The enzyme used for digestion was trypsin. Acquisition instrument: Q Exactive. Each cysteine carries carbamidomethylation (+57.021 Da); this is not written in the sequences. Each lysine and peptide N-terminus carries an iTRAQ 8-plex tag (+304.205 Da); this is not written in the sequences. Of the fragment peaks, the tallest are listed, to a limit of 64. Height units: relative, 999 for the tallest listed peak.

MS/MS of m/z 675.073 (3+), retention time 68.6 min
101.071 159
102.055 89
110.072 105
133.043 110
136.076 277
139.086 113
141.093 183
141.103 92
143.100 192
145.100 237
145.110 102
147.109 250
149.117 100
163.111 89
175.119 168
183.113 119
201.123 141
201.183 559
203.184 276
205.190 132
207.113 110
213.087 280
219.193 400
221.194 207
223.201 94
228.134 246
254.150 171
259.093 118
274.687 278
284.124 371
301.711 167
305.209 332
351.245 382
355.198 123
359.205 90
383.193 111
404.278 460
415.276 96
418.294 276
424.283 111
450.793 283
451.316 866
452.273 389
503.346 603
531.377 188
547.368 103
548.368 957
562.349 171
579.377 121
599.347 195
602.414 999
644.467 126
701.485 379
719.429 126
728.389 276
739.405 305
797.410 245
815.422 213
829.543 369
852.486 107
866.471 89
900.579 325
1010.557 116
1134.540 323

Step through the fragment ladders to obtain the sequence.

The precursor's neutral mass is 2022.197 Da, given m/z 675.073 and charge 3+.

y ions, from the C-terminus, starting at water plus a proton (19.018):
y1 451.316: +432.298 = K(+304.21)
y2 579.377: +128.061 = Q
y3 739.405: +160.028 = C(+57.02)
y4 852.486: +113.081 = L/I
y6 1010.557: +158.071 = a gap consistent with A + S, or G + T
From the last y ion to the whole peptide (MH+): 1012.65 = residues left unassigned

The b series goes from the N-terminus, and its starting value is a proton (1.007):
b1 404.278: +403.271 = V with the terminal +304.21
b2 503.346: +99.068 = V
b3 602.414: +99.068 = V
b4 701.485: +99.071 = V
b5 829.543: +128.058 = Q
b6 900.579: +71.036 = A

b 900.579 plus y 1010.557 differs from the neutral mass plus two protons by 113.08 = L/I

The steps fix VVVVQAL[gap 158.071]LCQK, where a mass stands for residues that they leave open. Read L as L or I.

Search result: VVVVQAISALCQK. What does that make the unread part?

158.071 = SA (calculated 158.069)
Calculated mass 2022.212 Da; observed 2022.197 Da.

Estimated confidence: 99%
Peak labels: 101.071 Q immonium, 133.043 C(cam) immonium, 305.209 intact tag, 404.278 b1+, 451.316 y1+, 503.346 b2+, 562.349 y2-NH3+, 579.377 y2+, 602.414 b3+, 701.485 b4+, 739.405 y3+, 829.543 b5+, 852.486 y4+, 900.579 b6+, 1010.557 y6+